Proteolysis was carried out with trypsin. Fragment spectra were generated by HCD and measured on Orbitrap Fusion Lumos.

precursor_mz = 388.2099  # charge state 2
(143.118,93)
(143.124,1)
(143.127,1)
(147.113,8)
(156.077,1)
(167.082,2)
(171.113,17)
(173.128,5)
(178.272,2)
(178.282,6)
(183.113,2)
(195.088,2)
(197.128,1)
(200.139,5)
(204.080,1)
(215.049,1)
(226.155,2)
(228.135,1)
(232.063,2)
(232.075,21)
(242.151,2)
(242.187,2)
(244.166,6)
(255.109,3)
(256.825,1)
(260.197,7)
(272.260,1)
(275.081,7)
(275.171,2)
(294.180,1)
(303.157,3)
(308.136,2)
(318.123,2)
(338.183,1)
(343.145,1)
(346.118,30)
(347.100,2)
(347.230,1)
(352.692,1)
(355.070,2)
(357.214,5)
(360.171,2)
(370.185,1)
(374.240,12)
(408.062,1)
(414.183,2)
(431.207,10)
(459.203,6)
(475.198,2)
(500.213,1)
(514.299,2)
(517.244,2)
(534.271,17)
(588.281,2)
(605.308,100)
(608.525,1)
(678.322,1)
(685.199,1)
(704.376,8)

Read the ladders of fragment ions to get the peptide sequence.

For precursor m/z 388.2099 and charge 2+: neutral mass 774.405 Da.

Take water plus a proton (19.018) as the start and read the y series from the C-terminus:
y1 147.113: +128.095 = K
y2 260.197: +113.084 = L/I
y3 374.240: +114.043 = N
y4 534.271: +160.031 = C(+57.02)
y5 605.308: +71.037 = A
y6 704.376: +99.068 = V
Beyond the last y ion, up to the whole peptide (MH+): 71.04 = A

b ladder, starting at 1.007 for a proton, read from the N-terminus:
b2 171.113: +170.106 = a gap consistent with A + V, or G + L/I
b3 242.151: +71.038 = A

Sequence matched: AVAC(cam)NIK (theoretical mass 774.406 Da). The ladders do not distinguish L from I.

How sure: 0.99
Assignments: 143.118: a2; 147.113: y1; 171.113: b2; 200.139: int NI-CO; 204.080: int AC(cam)-CO; 228.135: int NI; 232.075: int AC(cam); 242.151: b3; 242.187: y2-H2O; 260.197: y2; 275.081: int C(cam)N; 303.157: y5++; 346.118: int AC(cam)N; 352.692: y6++; 357.214: y3-NH3; 374.240: y3; 459.203: int AC(cam)NI; 517.244: y4-NH3; 534.271: y4; 588.281: y5-NH3; 605.308: y5; 704.376: y6